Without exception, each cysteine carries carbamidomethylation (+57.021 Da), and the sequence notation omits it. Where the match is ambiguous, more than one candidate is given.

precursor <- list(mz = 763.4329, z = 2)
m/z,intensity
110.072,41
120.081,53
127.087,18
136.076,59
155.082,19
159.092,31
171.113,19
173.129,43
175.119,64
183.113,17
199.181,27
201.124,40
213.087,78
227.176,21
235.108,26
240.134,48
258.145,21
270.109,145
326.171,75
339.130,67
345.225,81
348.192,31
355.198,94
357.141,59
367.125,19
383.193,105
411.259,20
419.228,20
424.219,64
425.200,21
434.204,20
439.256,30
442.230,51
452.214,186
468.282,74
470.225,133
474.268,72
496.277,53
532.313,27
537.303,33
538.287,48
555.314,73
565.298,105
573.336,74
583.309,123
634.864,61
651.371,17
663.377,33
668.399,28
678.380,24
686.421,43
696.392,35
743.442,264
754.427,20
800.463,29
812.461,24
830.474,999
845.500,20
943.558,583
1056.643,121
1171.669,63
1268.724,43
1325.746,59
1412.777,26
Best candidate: LSGPDLISGLVEGLR (99%)
Elemental formula: C67H116N18O22; Monoisotopic mass: 1524.8512 Da; Bond coverage: 13 of 14; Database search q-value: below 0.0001; Protein match: Phosphomannomutase (manB2, Q0K7R0)
Identified fragments: 175.119 [y1] | 345.225 [y3] | 474.268 [y4] | 573.336 [y5] | 686.421 [y6] | 743.442 [y7] | 830.474 [y8] | 943.558 [y9] | 1056.643 [y10] | 1171.669 [y11] | 1268.724 [y12] | 634.864 [y12^2] | 1325.746 [y13] | 663.377 [y13^2] | 1412.777 [y14] | 201.124 [b2] | 258.145 [b3] | 355.198 [b4] | 470.225 [b5] | 583.309 [b6] | 696.392 [b7] | 812.461 [y8-18] | 183.113 [b2-18] | 240.134 [b3-18] | 452.214 [b5-18] | 565.298 [b6-18] | 678.380 [b7-18] | 173.129 [a2] | 442.230 [a5] | 555.314 [a6] | 668.399 [a7] | 754.427 [p-18^2] | 127.087 [internal-GP-28] | 155.082 [internal-GP] | 171.113 [internal-GL] | 199.181 [internal-LI-28] | 213.087 [internal-PD] | 227.176 [internal-LI] | 270.109 [internal-GPD] | 326.171 [internal-PDL] | 357.141 [internal-SGPD] | 383.193 [internal-GPDL] | 439.256 [internal-PDLI]

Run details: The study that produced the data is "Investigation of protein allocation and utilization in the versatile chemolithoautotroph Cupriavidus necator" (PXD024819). The sample derives from Cupriavidus necator H16. Experimental condition: strain: H16 (DSM 428); genome: GCA_000009285.2; material: whole cells; setting: chemostat steady state; medium: minimal medium, ammonium limitation (fructose carbon source); dilution rate: 0.25 per hour. Peptides were generated by digestion with trypsin. Instrument: Q Exactive HF, HCD.